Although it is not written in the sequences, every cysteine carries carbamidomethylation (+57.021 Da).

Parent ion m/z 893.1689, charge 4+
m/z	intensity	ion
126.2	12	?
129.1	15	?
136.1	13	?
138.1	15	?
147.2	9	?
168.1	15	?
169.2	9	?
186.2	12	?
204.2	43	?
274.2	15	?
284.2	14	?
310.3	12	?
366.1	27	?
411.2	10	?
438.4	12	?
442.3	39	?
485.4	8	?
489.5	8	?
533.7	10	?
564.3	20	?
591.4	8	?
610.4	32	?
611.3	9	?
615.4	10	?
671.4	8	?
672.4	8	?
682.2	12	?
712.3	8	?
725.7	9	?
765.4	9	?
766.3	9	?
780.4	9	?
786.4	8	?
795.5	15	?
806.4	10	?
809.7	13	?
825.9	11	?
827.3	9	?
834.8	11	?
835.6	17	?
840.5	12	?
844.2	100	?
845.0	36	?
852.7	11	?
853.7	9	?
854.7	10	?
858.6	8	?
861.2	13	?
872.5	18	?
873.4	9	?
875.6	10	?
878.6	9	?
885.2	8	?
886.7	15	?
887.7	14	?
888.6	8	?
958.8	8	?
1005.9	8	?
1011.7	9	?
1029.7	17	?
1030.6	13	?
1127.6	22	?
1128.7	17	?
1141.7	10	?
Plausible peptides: not identified
Measured neutral mass: 3568.646 Da

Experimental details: The sample material stems from Homo sapiens. Spectra were acquired on Orbitrap Fusion Lumos. Fragment tolerance: 0.5 m/z.